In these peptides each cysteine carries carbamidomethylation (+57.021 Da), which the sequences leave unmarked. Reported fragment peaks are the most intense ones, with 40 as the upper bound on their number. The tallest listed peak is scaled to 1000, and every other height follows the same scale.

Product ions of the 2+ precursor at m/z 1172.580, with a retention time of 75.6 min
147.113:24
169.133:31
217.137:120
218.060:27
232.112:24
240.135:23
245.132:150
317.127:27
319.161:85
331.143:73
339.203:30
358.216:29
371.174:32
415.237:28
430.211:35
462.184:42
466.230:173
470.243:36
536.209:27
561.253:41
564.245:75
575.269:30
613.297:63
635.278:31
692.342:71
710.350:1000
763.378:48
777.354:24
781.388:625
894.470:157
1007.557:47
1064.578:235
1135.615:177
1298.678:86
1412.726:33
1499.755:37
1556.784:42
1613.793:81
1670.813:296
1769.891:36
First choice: IMIGCVGGGSNYAGLIAPFFGDK, secure
Calculated mass: 2343.1392 Da; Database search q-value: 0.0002; Measured neutral mass: 2343.145 Da; Cleavage: one end was not made by the enzyme; Order not fixed by the main ion series: I1-M2, G21-D22
Peak annotations: y1 = 147.113, y3 = 319.161, y4 = 466.230, y5 = 613.297, y6 = 710.350, y7 = 781.388, y8 = 894.470, y9 = 1007.557, y10 = 1064.578, y11 = 1135.615, y12 = 1298.678, y13 = 1412.726, y14 = 1499.755, y15 = 1556.784, y16 = 1613.793, y17 = 1670.813, y18 = 1769.891, b2 = 245.132, b3 = 358.216, b4 = 415.237, b5 = 575.269, y6-H2O = 692.342, y7-H2O = 763.378, a2 = 217.137, int. GC = 218.060, int. GCV = 317.127, int. IGC = 331.143, int. IGCV = 430.211, int. MIGC = 462.184, int. PFFGD = 564.245

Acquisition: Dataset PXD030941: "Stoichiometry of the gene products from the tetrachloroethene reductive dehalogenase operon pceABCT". The sample was digested using trypsin. Recorded on Orbitrap Exploris 480.